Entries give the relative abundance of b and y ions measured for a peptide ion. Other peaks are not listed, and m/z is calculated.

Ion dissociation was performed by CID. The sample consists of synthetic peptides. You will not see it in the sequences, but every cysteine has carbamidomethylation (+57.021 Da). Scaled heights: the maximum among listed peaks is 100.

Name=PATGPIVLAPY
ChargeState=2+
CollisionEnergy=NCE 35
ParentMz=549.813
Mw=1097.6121
169.097, 1% b2
182.081, 1% y1
270.145, 1% b3
279.134, 83% y2
327.166, 1% b4
350.171, 48% y3
424.219, 1% b5
463.255, 21% y4
537.303, 14% b6
562.324, 9% y5
636.372, 34% b7
675.408, 1% y6
749.456, 66% b8
772.460, 1% y7
820.493, 100% b9
829.482, 1% y8
930.529, 1% y9
1001.567, 1% y10

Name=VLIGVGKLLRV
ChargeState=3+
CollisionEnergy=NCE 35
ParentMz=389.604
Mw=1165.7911
194.139, 1% y3++
213.160, 43% b2
326.244, 3% b3
383.265, 1% b4
392.774, 1% y7++
477.827, 79% y9++
482.334, 1% b5
500.355, 4% y4
525.363, 1% b10++
534.369, 100% y10++
539.355, 1% b6
628.450, 1% y5
667.450, 1% b7
685.472, 1% y6
780.534, 1% b8
784.540, 1% y7
841.562, 1% y8
954.646, 1% y9

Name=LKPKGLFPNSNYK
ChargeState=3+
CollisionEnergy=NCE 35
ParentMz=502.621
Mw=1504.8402
147.113, 1% y1
170.123, 1% b3++
234.171, 1% b4++
242.186, 6% b2
256.129, 1% y4++
262.681, 1% b5++
310.176, 1% y2
319.223, 1% b6++
339.239, 1% b3
361.677, 11% y6++
392.758, 3% b7++
424.219, 1% y3
435.211, 2% y7++
441.284, 1% b8++
467.334, 1% b4
511.251, 1% y4
520.264, 1% y9++
524.355, 1% b5
584.311, 1% y10++
598.843, 1% b11++
625.294, 3% y5
632.838, 100% y11++
637.440, 1% b6
680.375, 1% b12++
696.885, 1% y12++
722.347, 9% y6
784.508, 4% b7
869.415, 1% y7
881.561, 1% b8
982.499, 1% y8
1039.521, 1% y9
1167.616, 1% y10

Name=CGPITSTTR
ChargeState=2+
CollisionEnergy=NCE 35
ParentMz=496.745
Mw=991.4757
175.119, 5% y1
218.059, 24% b2
276.167, 9% y2
283.151, 1% y5++
315.112, 9% b3
377.214, 10% y3
388.219, 100% y7++
416.730, 5% y8++
428.196, 22% b4
464.246, 58% y4
529.244, 10% b5
565.294, 92% y5
616.276, 2% b6
678.378, 9% y6
717.324, 4% b7
775.431, 80% y7
818.371, 2% b8
832.452, 6% y8

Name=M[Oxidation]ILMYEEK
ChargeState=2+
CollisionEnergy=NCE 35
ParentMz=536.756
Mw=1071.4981
261.127, 33% b2
276.155, 19% y2
284.634, 7% y4++
350.155, 5% y5++
374.211, 31% b3
405.198, 13% y3
406.697, 5% y6++
463.239, 5% y7++
505.251, 56% b4
568.261, 31% y4
668.315, 7% b5
699.302, 51% y5
797.357, 13% b6
812.386, 100% y6
925.470, 8% y7
926.400, 15% b7

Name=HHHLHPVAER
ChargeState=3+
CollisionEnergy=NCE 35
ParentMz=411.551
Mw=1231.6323
138.066, 1% b2++
175.119, 8% y1
237.637, 1% y4++
263.138, 2% b4++
275.125, 25% b2
286.164, 92% y5++
304.162, 3% y2
331.667, 61% b5++
354.693, 30% y6++
375.199, 28% y3
412.184, 4% b3
429.728, 16% b7++
465.246, 5% b8++
474.267, 15% y4
479.764, 45% y8++
525.268, 15% b4
529.768, 13% b9++
548.294, 43% y9++
571.320, 100% y5
662.327, 33% b5
708.379, 6% y6
821.463, 3% y7
958.522, 1% y8

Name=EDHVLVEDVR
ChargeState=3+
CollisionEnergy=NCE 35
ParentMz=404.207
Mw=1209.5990
137.597, 1% y2++
175.119, 13% y1
191.572, 1% b3++
195.111, 2% y3++
241.106, 1% b4++
245.077, 3% b2
259.632, 13% y4++
274.187, 35% y2
297.648, 10% b5++
309.166, 19% y5++
347.182, 11% b6++
365.708, 1% y6++
382.136, 1% b3
389.214, 57% y3
411.703, 3% b7++
415.243, 1% y7++
469.217, 9% b8++
481.204, 2% b4
483.772, 1% y8++
518.257, 100% y4
594.288, 14% b5
617.325, 9% y5
693.357, 7% b6
730.409, 1% y6
822.399, 1% b7
937.426, 1% b8